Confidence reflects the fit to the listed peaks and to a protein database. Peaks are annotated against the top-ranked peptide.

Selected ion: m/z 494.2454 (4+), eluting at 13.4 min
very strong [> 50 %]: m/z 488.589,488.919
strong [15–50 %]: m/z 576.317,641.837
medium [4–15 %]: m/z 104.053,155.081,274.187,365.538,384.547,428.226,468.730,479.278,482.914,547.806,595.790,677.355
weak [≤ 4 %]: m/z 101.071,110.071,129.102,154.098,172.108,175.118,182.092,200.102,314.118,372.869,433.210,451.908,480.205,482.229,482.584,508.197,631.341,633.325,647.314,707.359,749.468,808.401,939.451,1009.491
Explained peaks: 104.053 immonium M, 468.730 b9^2, 808.401 y7, 101.071 immonium Q, 110.071 immonium H, 433.210 b8^2, 707.359 y6, 129.102 y1-H2O, 939.451 y8
Match: DKGHEVAQAVMTSDTKEK (0.90)
Elemental formula: C81H136N24O31S
Monoisotopic mass: 1972.9524 Da
Mass error: +0.0 ppm
Explained intensity: 8%
Bonds covered: 5 of 17
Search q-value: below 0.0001
From protein: Arginine biosynthesis bifunctional protein ArgJ (argJ, B2UKZ7)
Neutral mass: 1972.952 Da
Residues whose order the peaks leave open: D1-Q8, S13-K18

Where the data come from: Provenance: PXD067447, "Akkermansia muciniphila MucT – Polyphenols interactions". The origin of the sample is Akkermansia muciniphila ATCC BAA-835. Experimental condition: strain: MucT (ATCC BAA-835); material: cells; medium: basal medium; treatment: vehicle control; time: 21 h. Cleavage enzyme: trypsin. Note that the data were acquired on Orbitrap Exploris 480 with HCD fragmentation.